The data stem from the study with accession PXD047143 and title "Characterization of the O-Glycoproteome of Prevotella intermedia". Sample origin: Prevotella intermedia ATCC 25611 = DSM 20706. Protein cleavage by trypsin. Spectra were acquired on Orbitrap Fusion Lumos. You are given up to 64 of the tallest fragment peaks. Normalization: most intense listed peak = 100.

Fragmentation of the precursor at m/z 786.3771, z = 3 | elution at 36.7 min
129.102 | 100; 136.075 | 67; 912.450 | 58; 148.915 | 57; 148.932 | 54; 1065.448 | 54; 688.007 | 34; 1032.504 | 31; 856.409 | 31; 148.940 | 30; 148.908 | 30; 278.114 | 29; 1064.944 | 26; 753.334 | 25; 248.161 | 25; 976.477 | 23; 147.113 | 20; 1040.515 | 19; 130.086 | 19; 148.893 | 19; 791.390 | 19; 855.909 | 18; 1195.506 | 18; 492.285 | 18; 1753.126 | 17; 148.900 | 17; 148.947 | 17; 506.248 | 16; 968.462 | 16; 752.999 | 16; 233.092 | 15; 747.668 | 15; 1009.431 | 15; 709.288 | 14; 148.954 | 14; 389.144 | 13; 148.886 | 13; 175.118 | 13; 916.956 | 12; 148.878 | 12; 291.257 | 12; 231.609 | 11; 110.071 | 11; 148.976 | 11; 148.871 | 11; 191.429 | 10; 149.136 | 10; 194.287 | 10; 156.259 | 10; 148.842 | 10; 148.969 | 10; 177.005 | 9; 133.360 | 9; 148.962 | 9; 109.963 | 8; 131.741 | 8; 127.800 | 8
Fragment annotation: 147.11 y1 | 248.16 y2 | 492.29 y4 | 791.39 y13(2+) | 855.91 y14(2+) | 912.45 y15(2+) | 976.48 y16(2+) | 1040.52 y17(2+) | 278.11 b2 | 129.10 y1-18 | 130.09 y1-17 | 389.14 b3-17 | 136.08 imm. Y | 856.41 y14(2+) 13C
Best hit: YNQQLEQVANNREYDMLTK
How sure: 0.90
Modified residues: none | Theoretical neutral mass: 2356.1118 Da | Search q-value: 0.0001 | Neutral mass: 2356.109 Da | Stretches of unproven order: Y1-N2, Q7-D15, M16-L17